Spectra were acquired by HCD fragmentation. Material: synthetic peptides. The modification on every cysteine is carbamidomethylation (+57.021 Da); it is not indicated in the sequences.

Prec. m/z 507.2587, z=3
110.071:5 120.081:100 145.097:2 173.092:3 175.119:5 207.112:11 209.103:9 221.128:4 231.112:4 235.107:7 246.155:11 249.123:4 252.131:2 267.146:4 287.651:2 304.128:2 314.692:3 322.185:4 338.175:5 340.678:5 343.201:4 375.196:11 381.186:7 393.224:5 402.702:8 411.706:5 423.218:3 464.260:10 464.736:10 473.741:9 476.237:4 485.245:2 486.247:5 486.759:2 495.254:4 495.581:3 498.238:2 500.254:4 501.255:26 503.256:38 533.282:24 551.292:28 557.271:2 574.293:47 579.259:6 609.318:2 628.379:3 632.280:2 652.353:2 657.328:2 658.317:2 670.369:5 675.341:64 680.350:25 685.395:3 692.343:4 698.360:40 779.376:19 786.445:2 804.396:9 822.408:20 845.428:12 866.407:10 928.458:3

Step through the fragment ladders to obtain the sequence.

Neutral mass 1518.754 Da (precursor m/z 507.2587, 3+).

y series from the C-terminal end, starting value H2O + H+ (19.018):
y1 175.119: +156.101 = R
y2 246.155: +71.036 = A
y3 375.196: +129.041 = E
y4 503.256: +128.060 = Q
y5 574.293: +71.037 = A
y6 675.341: +101.048 = T
y7 822.408: +147.067 = F
Spacing between the final y ion and MH+: 697.35 = an unread stretch

b series read N-terminus first; origin at a proton (1.007):
b2 209.103: +208.096 = a gap consistent with A + H
b3 322.185: +113.082 = L/I
b4 393.224: +71.039 = A
b5 464.260: +71.036 = A
b6 551.292: +87.032 = S
b7 698.360: +147.068 = F
b8 845.428: +147.068 = F

That gives <208.096>LAASFFTAQEAR; these steps do not settle the rest. L is written for L/I.

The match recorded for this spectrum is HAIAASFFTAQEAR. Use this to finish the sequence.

208.096: HA, 208.096 by calculation
Peptide mass: 1518.758 Da (calculated).

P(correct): 99%
Explained peaks: imm H 110.071 | imm F 120.081 | int(TA-CO) 145.097 | int(TA) 173.092 | y1 175.119 | int(SF-CO) 207.112 | b2 209.103 | int(FT-CO) 221.128 | int(FT-H2O) 231.112 | int(SF) 235.107 | y2 246.155 | int(FT) 249.123 | y4 2+ 252.131 | b6-H2O 2+ 267.146 | y5 2+ 287.651 | b3 322.185 | y6 2+ 338.175 | b7-H2O 2+ 340.678 | y3 375.196 | b4 393.224 | y7-H2O 2+ 402.702 | y7 2+ 411.706 | b8 2+ 423.218 | b5 464.260 | b9-H2O 2+ 464.736 | b9 2+ 473.741 | y8-H2O 2+ 476.237 | y8 2+ 485.245 | b10-H2O 2+ 500.254 | precursor-H2O 3+ 501.255 | y4 503.256 | b6-H2O 533.282 | b6 551.292 | y5-NH3 557.271 | y5 574.293 | y6-H2O 657.328 | y6-NH3 658.317 | a7 670.369 | y6 675.341 | b7-H2O 680.350 | b7 698.360 | y7-H2O 804.396 | y7 822.408 | b8 845.428 | b9-H2O 928.458